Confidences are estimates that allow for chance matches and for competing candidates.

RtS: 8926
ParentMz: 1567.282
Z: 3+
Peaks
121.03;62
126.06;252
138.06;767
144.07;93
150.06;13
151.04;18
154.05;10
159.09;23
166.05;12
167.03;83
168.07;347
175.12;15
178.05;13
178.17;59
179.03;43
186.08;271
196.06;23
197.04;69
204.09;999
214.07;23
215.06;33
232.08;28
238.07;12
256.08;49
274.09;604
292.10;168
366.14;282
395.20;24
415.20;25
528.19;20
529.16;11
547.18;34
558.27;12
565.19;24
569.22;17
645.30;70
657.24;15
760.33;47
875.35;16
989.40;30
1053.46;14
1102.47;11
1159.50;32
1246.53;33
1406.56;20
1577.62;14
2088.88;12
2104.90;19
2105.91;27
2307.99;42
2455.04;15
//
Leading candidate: LDWLGNC[Carbamidomethyl]SGLNDDSYGYR, glycosylated (about 2595 Da of glycan, composition uncertain) (strong, 90%)
Measured neutral mass: 4698.824 Da
Interpreted peaks:
138.06  HexNAc fragment oxonium
144.07  HexNAc fragment oxonium
159.09  W immonium
168.07  HexNAc-2H2O oxonium
175.12  y(1)
186.08  HexNAc-H2O oxonium
204.09  HexNAc oxonium
274.09  NeuAc-H2O oxonium
292.10  NeuAc oxonium
366.14  HexHexNAc oxonium
395.20  y(3)
415.20  b(3)
528.19  Hex2HexNAc oxonium
558.27  y(4)
645.30  y(5)
657.24  HexHexNAcNeuAc oxonium
760.33  y(6)
875.35  y(7)
989.40  y(8)
1102.47  y(9)
1159.50  y(10)
1246.53  y(11)
1406.56  y(12)
1577.62  y(14)
2104.90  Y0
2105.91  Y0 isotope
2307.99  Y1

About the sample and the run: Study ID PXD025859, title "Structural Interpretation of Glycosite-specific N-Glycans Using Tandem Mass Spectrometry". Sample details: organism: Mus musculus; material: brain; treatment: untreated; extract: C18 desalting, MAX then HILIC glycopeptide enrichment. Protein digestion was performed with trypsin. Instrument = Orbitrap Fusion Lumos; fragmentation = HCD.